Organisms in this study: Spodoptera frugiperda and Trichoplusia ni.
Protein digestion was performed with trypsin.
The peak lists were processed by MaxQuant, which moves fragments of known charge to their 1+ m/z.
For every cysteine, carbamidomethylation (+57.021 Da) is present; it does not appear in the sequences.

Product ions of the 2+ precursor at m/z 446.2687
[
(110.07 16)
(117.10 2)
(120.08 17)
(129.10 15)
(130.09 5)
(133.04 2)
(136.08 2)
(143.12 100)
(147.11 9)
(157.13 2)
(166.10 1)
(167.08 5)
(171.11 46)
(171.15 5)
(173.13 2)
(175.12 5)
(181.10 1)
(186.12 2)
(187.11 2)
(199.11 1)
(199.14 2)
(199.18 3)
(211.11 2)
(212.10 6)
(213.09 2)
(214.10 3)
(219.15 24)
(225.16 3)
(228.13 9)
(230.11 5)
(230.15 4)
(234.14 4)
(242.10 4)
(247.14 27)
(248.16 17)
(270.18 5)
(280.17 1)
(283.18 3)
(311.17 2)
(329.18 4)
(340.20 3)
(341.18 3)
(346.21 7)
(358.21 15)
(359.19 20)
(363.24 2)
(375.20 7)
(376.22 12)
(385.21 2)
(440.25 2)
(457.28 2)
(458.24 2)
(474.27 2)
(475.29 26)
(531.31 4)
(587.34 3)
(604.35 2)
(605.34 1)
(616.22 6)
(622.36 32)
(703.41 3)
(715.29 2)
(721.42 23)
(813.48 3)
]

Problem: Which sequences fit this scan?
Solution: {"AVVFVQTK": 0.99}

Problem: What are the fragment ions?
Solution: a2 = 143.12, b2 = 171.11, y5 = 622.36, int. VF = 247.14, y4 = 475.29, int. VF-CO = 219.15, y6 = 721.42, y3-NH3 = 359.19, immonium F = 120.08, y2 = 248.16, y1-H2O = 129.10, y3-H2O = 358.21, y3 = 376.22, int. VQ = 228.13, y1 = 147.11, int. FVQ = 375.20, int. VVF = 346.21, int. QT-H2O = 212.10, b3 = 270.18, int. QT = 230.11, y1-NH3 = 130.09, int. VV-CO = 171.15, int. VQT = 329.18, y2-H2O = 230.15, y6-H2O = 703.41, y4-H2O = 457.28, int. VV = 199.14, y5-H2O = 604.35, int. VQT-H2O = 311.17, int. VFVQ = 474.27

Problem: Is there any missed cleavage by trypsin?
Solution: No site was missed.

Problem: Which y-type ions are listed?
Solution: y1, y2, y3, y4, y5 and y6.